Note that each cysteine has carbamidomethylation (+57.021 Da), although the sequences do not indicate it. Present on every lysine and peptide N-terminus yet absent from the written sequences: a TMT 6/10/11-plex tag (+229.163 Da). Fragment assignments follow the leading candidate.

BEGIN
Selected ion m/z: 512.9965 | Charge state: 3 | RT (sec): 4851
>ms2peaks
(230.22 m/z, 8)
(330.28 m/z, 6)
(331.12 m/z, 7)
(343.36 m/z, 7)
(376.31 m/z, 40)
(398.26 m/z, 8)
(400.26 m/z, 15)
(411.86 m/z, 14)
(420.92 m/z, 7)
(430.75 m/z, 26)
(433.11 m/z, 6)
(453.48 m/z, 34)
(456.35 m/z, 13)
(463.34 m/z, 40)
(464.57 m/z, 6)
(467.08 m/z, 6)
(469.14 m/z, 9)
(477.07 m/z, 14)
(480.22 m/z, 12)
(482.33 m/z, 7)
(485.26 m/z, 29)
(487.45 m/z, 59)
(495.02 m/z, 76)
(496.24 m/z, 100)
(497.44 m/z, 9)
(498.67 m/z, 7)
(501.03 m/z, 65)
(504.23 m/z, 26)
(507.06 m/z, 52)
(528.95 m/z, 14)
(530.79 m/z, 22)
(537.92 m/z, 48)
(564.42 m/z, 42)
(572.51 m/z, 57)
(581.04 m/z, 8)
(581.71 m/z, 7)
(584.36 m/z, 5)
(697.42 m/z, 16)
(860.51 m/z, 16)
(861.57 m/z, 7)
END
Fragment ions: 376.31: y1; 411.86: y5-H2O++; 420.92: y5++; 430.75: b5++; 463.34: y2; 487.45: b6++; 507.06: prec-H2O+++; 528.95: b7-H2O++; 537.92: b7++; 564.42: y3; 572.51: b8-H2O++; 584.36: b3; 697.42: b4; 860.51: b5; 861.57: b5 isotope
ID: QLLLYLTSK, probability 0.99
Mods: only the fixed ones
Theoretical neutral mass: 1535.9693 Da
Mass error: -1.0 ppm
Share of listed intensity explained: 47%
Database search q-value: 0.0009
Source protein: E3 ubiquitin-protein ligase TRIP12 (Trip12, G5E870)
Protein's organism: Mus musculus

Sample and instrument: The analysed material came from Mus musculus. Sample conditions: strain: embryonic stem cells; material: cells; extract: CAPTURE2.0 biotin pull-down (biotinylated dCas9 with MIR-targeting sgRNAs). The sample was digested using trypsin. Which instrument and fragmentation? Orbitrap Eclipse and CID. Low-resolution MS/MS; allow 0.5 m/z on fragment masses.